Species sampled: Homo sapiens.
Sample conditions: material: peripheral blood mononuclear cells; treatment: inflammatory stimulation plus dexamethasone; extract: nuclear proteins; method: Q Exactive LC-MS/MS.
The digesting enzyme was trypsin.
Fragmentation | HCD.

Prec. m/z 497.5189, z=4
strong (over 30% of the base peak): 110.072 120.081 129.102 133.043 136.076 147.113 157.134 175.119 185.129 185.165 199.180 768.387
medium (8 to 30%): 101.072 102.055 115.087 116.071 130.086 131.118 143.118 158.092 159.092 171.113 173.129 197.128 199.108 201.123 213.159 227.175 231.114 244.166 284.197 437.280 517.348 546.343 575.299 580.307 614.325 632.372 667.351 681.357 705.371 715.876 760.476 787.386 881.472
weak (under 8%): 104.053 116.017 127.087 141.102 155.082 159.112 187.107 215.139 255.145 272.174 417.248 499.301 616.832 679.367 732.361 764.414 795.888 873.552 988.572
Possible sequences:
1) AIVIC(+57.02)PTDEDLKDRTIK (prob. 99%)
Elemental formula: C85H147N23O29S
Theoretical neutral mass: 1986.0456 Da
Precursor mass error: +0.5 ppm
Share of listed intensity explained: 39%
Bonds covered: 12 of 16
From protein: Heterogeneous nuclear ribonucleoprotein U-like protein 1 (HNRNPUL1, Q9BUJ2)
Organism: Homo sapiens
Residues the ladder does not order: A1-I2, D8-E9, R14-I16
Annotation: 147.113 (y1), 517.348 (y4), 632.372 (y5), 760.476 (y6), 873.552 (y7), 437.280 (y7++), 988.572 (y8), 616.832 (y10++), 667.351 (y11++), 715.876 (y12++), 795.888 (y13++), 185.129 (b2), 284.197 (b3), 614.325 (b16+++), 129.102 (y1-H2O), 130.086 (y1-NH3), 787.386 (y13-NH3++), 157.134 (a2), 102.055 (imm(E)), 133.043 (imm(C(cam)))